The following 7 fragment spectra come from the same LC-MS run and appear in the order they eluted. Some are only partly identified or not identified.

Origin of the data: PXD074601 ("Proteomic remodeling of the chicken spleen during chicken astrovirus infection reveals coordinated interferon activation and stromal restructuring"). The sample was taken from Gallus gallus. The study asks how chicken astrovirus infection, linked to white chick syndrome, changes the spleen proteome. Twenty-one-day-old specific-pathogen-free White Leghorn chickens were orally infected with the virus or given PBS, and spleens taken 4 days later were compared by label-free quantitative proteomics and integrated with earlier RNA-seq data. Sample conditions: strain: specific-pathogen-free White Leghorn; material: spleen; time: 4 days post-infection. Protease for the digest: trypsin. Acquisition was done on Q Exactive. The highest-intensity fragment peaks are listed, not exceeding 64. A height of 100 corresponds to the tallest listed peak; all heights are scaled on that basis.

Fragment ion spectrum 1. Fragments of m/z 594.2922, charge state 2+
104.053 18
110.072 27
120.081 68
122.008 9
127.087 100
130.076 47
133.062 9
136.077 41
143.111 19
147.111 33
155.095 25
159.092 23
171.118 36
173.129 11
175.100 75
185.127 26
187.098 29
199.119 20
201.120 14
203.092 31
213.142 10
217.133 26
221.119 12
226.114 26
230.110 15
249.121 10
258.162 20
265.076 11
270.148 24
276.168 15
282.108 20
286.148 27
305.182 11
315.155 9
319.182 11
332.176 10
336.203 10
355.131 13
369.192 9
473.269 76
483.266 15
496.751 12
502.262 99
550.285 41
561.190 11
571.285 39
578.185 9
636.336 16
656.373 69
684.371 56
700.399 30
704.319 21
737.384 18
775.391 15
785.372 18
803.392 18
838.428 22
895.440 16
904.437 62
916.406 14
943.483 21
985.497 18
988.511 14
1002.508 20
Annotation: {"M immonium": 104.053, "Y immonium": 136.077, "y1": 147.111, "y3": 305.182, "b5": 502.262, "y7": 785.372, "y8": 916.406}
Likeliest peptide: LGVMTYTDTGK at M+2 (confidence 0.25)

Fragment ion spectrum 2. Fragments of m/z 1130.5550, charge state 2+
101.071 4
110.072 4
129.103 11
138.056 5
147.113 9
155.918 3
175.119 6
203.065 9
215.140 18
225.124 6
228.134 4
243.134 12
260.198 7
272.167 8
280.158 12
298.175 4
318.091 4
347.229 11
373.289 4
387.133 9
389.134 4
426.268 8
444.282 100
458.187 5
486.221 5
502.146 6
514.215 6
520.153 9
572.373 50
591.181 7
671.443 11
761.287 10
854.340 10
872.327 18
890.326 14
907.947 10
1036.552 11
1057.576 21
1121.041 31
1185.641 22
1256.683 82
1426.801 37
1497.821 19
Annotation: {"Q immonium": 101.071, "y1-H2O": 129.103, "y1": 147.113, "SD internal": 203.065, "a2": 215.140, "b2-H2O": 225.124, "QV internal": 228.134, "b2": 243.134, "y2": 260.198, "PSL internal": 298.175, "DSD internal": 318.091, "y3": 347.229, "y4-H2O": 426.268, "y4": 444.282, "AQEE internal": 458.187, "EEQV internal": 486.221, "b5-H2O": 514.215, "y5": 572.373, "y6": 671.443, "b9-H2O": 872.327, "b9": 890.326, "y17++": 907.947, "y9": 1057.576, "parent-H2O++": 1121.041, "y10": 1185.641, "y11": 1256.683, "y13": 1426.801, "y14": 1497.821}
Likeliest peptide: ELSDSDDAGIAQEEQVKPSLK at M+1 (confidence 0.99)
Mods: none

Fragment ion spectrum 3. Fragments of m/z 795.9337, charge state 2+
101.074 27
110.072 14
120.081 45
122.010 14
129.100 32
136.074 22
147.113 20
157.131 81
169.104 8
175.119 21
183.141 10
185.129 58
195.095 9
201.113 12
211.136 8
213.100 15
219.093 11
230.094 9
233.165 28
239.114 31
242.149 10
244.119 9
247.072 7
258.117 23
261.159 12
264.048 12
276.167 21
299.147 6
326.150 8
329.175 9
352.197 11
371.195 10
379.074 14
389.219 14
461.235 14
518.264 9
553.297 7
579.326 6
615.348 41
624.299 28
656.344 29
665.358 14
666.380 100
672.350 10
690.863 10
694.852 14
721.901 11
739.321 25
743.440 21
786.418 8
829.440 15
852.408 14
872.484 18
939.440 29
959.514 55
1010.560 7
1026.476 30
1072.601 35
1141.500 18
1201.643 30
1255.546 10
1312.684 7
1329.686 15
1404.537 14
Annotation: {"F immonium": 120.081, "y1": 175.119, "a2": 233.165, "b2": 261.159, "y2": 276.167, "LQE internal": 371.195, "b3": 389.219, "b4": 518.264, "y5": 615.348, "y11-H2O++": 656.344, "y11++": 665.358, "y12++": 721.901, "y6": 743.440, "parent-H2O++": 786.418, "y7": 872.484, "y8": 959.514, "y9": 1072.601, "y10": 1201.643, "y11-NH3": 1312.684}
Likeliest peptide: FLQELSEKPLETR at M+1 (confidence 0.99)
Mods: none

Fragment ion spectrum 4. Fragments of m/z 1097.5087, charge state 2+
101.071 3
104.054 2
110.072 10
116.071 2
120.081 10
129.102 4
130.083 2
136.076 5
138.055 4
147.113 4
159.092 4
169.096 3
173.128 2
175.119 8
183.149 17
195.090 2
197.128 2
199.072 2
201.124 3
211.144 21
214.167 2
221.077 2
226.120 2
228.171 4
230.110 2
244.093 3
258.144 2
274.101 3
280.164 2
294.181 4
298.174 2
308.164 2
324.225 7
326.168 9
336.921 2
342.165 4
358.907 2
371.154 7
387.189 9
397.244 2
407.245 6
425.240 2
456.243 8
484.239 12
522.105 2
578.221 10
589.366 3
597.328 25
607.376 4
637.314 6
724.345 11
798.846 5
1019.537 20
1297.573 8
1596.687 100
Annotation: {"M immonium": 104.054, "F immonium": 120.081, "y1": 175.119, "PL-CO internal": 183.149, "PV internal": 197.128, "PL internal": 211.144, "b3": 274.101, "LPS-H2O internal": 280.164, "LPS internal": 298.174, "b4": 371.154, "EPVV internal": 425.240, "a5": 456.243, "b5": 484.239, "b6": 597.328, "y5": 637.314, "y6": 724.345, "y14++": 798.846, "y9": 1019.537, "y11": 1297.573, "y14": 1596.687}
Likeliest peptide: GTDPLLPSDC[Methylthio]EPVVSPSMFR at M+1 (confidence 0.90)
Mods: methylthio (MMTS) blocking on C10

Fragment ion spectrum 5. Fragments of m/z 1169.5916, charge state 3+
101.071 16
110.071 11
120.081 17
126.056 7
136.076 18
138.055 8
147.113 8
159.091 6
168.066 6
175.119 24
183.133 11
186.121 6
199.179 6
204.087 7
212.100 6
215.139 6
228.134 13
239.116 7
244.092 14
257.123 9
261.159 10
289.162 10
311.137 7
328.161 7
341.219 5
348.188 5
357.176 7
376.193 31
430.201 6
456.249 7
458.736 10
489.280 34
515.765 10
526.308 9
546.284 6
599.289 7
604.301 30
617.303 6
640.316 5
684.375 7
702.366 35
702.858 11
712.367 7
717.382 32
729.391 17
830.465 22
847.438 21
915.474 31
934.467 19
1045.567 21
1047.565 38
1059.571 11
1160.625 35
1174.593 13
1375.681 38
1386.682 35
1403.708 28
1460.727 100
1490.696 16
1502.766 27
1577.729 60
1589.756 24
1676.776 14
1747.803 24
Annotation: {"Q immonium": 101.071, "Y immonium": 136.076, "y1": 175.119, "LN internal": 228.134, "NE internal": 244.092, "QQ internal": 257.123, "y2": 289.162, "QQA internal": 328.161, "ILN internal": 341.219, "LNE internal": 357.176, "y3": 376.193, "b8-H2O++": 458.736, "y4": 489.280, "b9-NH3++": 515.765, "b4": 526.308, "y5": 604.301, "b6": 684.375, "b12++": 702.366, "y6": 717.382, "y7": 830.465, "b7": 847.438, "b16++": 915.474, "b8": 934.467, "y9": 1045.567, "b9": 1047.565, "b10": 1160.625, "y10": 1174.593, "y13": 1375.681, "b12-NH3": 1386.682, "b12": 1403.708, "y14": 1490.696, "b13": 1502.766, "y15": 1577.729, "y16": 1676.776, "y17": 1747.803}
Likeliest peptide: RQIQSAYSILNEVQQAVSDGGSESQILDLSNR at M+1 (confidence 0.99)
Mods: none

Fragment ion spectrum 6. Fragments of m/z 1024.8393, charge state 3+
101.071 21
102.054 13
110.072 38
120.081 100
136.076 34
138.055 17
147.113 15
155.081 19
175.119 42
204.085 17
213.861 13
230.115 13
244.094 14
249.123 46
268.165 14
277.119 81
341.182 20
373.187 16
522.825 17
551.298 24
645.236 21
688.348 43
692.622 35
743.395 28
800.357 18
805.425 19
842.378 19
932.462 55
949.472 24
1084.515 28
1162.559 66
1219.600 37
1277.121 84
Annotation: {"E immonium": 102.054, "H immonium": 110.072, "F immonium": 120.081, "Y immonium": 136.076, "y1": 175.119, "a2": 249.123, "b2": 277.119, "y5": 551.298, "y6": 688.348, "y13++": 743.395, "b14++": 842.378, "y8": 932.462, "y10": 1162.559, "y21++": 1219.600, "y22++": 1277.121}
Likeliest peptide: FELEDLNMRPDPEPLLTEMIHAAAYR at M+1 (confidence 0.90)
Mods: none

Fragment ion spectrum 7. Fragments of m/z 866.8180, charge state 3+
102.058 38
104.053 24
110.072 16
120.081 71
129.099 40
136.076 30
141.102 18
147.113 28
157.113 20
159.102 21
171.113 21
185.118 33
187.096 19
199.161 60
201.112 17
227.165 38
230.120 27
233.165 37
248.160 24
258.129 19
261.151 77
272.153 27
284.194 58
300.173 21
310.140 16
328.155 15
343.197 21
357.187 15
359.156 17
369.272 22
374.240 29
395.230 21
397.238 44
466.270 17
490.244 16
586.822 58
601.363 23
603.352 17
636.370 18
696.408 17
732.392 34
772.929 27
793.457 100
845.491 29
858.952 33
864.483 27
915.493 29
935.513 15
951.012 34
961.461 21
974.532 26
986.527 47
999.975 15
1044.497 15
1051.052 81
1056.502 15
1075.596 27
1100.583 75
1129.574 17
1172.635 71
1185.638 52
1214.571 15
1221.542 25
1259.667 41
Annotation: {"F immonium": 120.081, "y1": 147.113, "y2": 248.160, "b3": 284.194, "y3": 395.230, "y4": 466.270, "y6": 636.370, "y15++": 772.929, "y17++": 858.952, "y8": 864.483, "y18++": 915.493, "y19++": 951.012, "y20++": 986.527, "y21++": 1051.052, "y22++": 1100.583, "y11-H2O": 1129.574, "y24++": 1185.638}
Likeliest peptide: LLGLVEAALGDAGLRPADIDGIAFTK at M+2 (confidence 0.99)
Mods: none